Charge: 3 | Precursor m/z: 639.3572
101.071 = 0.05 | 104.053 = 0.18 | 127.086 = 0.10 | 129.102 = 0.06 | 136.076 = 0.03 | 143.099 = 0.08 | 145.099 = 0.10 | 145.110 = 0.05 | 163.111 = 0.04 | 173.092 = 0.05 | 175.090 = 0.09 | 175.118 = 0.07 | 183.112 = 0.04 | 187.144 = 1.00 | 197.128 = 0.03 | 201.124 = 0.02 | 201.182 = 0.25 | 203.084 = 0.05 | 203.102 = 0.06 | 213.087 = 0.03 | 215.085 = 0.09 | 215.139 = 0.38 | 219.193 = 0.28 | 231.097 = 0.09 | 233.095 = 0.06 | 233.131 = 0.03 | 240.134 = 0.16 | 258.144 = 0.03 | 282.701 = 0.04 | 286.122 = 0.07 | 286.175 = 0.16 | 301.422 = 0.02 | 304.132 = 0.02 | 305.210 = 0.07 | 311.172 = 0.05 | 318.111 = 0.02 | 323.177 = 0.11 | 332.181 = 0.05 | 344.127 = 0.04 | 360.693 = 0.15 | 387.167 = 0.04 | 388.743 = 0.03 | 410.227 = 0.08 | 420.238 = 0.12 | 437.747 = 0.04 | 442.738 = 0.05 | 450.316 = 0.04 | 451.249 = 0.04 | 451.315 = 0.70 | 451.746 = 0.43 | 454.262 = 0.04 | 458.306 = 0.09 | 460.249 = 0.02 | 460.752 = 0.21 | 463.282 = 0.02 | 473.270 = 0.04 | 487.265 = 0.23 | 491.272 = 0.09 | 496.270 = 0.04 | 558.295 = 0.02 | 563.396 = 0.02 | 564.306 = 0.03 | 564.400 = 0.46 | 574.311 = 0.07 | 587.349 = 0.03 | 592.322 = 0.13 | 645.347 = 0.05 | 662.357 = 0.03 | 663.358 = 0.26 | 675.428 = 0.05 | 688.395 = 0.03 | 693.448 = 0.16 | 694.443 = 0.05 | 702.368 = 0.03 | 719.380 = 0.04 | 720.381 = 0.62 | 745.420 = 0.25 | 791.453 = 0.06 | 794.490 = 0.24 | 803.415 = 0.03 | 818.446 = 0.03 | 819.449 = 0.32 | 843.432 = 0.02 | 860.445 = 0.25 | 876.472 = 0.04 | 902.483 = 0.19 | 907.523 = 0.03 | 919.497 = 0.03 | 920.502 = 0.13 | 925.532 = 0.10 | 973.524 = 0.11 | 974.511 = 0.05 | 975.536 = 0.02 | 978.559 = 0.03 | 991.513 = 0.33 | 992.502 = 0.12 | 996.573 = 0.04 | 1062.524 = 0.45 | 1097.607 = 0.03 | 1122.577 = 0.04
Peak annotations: 451.32 is y(1) +K[iTRAQ8plex]; 564.40 is y(2) +I; 282.70 is y(2)^2; 693.45 is y(3) +E; 794.49 is y(4) +T; 925.53 is y(5) +M; 996.57 is y(6) +A; 1097.61 is y(7) +T; 420.24 is b(1) +[iTRAQ8plex]-D; 491.27 is b(2) +A; 592.32 is b(3) +T; 663.36 is b(4) +A; 720.38 is b(5) +G; 819.45 is b(6) +V; 920.50 is b(7) +T; 1122.58 is b(9) +AM; 675.43 is y(3)-H2O; 388.74 is y(4)-H2O^2; 907.52 is y(5)-H2O; 454.26 is y(5)-H2O^2; 978.56 is y(6)-H2O; 473.27 is b(2)-H2O; 574.31 is b(3)-H2O; 645.35 is b(4)-H2O; 702.37 is b(5)-H2O; 902.48 is b(7)-H2O; 973.52 is b(8)-H2O; 463.28 is a(2); 791.45 is a(6); 240.13 is int GVT-H2O; 258.14 is int GVT; 286.12 is int TAM-H2O; 304.13 is int TAM; 104.05 is immonium M; 305.21 is intact tag
Best candidate: [iTRAQ8plex]-DATAGVTAMTEIK[iTRAQ8plex]
Confidence: 0.99
Calculated monoisotopic mass: 1915.0546 Da; Precursor mass error: -2.5 ppm; Intensity explained: 41%; Bonds covered: 12 of 12; Protein: Fibronectin type-III domain-containing protein (C7M84_009145, A0A3R7PHX2); Position in protein: 694-706; Protein's organism: Penaeus vannamei; Neutral mass: 1915.050 Da

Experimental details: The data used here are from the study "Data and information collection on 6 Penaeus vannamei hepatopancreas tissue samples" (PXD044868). The sample under study is from Penaeus vannamei. Conditions of this sample: material: hepatopancreas; treatment: white spot syndrome virus infection; time: 12 h post infection. Protein cleavage by trypsin. The instrument in this experiment was Q Exactive HF.